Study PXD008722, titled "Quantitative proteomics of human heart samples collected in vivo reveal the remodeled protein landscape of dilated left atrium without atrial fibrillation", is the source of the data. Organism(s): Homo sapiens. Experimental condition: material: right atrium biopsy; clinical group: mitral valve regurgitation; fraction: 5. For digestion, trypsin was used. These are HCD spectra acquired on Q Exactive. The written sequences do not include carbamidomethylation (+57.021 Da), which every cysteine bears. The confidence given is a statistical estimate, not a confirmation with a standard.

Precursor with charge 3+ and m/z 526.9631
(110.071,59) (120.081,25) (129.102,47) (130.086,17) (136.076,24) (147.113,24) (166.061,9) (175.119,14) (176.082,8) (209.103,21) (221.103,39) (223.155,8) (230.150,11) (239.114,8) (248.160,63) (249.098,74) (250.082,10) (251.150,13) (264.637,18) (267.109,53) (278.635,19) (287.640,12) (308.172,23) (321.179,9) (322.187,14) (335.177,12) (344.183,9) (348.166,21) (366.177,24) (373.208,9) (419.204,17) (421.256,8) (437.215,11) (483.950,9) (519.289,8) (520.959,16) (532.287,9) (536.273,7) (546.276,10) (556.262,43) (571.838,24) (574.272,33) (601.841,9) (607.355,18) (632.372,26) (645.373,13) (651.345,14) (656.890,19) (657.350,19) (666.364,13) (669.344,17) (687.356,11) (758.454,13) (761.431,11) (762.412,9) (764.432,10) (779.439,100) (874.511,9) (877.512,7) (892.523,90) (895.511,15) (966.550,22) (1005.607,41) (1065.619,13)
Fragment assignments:
m/z 110.071: immonium H
m/z 120.081: immonium F
m/z 129.102: y1-H2O
m/z 130.086: y1-NH3
m/z 147.113: y1
m/z 209.103: internal-AH
m/z 223.155: internal-HL-CO
m/z 230.150: y2-H2O
m/z 239.114: a2
m/z 248.160: y2
m/z 249.098: b2-H2O
m/z 251.150: internal-HL
m/z 267.109: b2
m/z 278.635: b5-H2O(2+)
m/z 287.640: b5(2+)
m/z 308.172: internal-HVA
m/z 322.187: internal-AHL
m/z 335.177: b6-H2O(2+)
m/z 344.183: b6(2+)
m/z 348.166: b3-H2O
m/z 366.177: b3
m/z 419.204: b4-H2O
m/z 421.256: internal-VAHL
m/z 437.215: b4
m/z 483.950: y12(3+)
m/z 519.289: y4
m/z 520.959: precursor-H2O(3+)
m/z 532.287: internal-FLRD
m/z 546.276: a5
m/z 556.262: b5-H2O
m/z 571.838: y9(2+)
m/z 574.272: b5
m/z 607.355: y10(2+)
m/z 632.372: y5
m/z 656.890: y11(2+)
m/z 666.364: b11(2+)
m/z 669.344: b6-H2O
m/z 687.356: b6
m/z 761.431: y6-H2O
m/z 762.412: y6-NH3
m/z 779.439: y6
m/z 874.511: y7-H2O
m/z 892.523: y7
m/z 1005.607: y8
Rank 1: EHVAHLLFLRDTK [almost certain, 99%]
PTMs: none
Molecular formula: C72H115N21O19
Matched intensity: 80%
Bond coverage: 11 of 12
Protein: Alpha-1-acid glycoprotein 2 (ORM2, P19652)
Position in protein: 114-126
Order taken from the database: R10-D11